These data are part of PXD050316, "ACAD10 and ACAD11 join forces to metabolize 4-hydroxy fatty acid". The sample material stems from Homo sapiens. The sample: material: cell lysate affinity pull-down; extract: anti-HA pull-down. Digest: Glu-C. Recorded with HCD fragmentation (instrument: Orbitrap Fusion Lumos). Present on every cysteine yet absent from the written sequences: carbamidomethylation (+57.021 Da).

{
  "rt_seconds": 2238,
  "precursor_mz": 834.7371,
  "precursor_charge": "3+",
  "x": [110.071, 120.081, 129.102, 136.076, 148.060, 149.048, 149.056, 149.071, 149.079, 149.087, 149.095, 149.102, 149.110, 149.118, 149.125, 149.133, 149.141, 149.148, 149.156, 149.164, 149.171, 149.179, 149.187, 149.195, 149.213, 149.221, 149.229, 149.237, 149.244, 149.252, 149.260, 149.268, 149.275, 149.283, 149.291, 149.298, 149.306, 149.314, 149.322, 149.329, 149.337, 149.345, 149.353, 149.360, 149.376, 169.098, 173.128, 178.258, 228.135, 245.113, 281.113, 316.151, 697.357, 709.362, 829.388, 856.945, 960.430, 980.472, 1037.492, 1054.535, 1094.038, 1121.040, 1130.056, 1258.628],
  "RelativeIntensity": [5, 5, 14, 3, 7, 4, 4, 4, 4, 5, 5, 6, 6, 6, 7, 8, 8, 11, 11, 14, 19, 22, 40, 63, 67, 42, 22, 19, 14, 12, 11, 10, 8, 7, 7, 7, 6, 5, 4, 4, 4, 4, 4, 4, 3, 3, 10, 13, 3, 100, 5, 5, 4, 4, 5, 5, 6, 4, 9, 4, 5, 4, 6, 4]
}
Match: SSIMSSHVMKGINLSSGDQNLAPE, 90%
PTMs: none
Molecular formula: C103H172N30O38S2
Theoretical neutral mass: 2501.1890 Da
Mass error: +0.2 ppm
Matched intensity: 21%
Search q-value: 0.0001
Protein: Protein SON (SON, P18583)
Taxon: Homo sapiens
Observed mass: 2501.189 Da
Residues the ladder does not order: S1-V8, K10-I12, N13-Q19
Peak assignments: 148.060 is y1 +E, 245.113 is y2 +P, 316.151 is y3 +A, 829.388 is b8, 960.430 is b9 +M, 1258.628 is b12 +KGI, 980.472 is b19^2, 1037.492 is b20^2 +N, 1094.038 is b21^2 +L, 1121.040 is b22-NH3^2, 110.071 is immonium H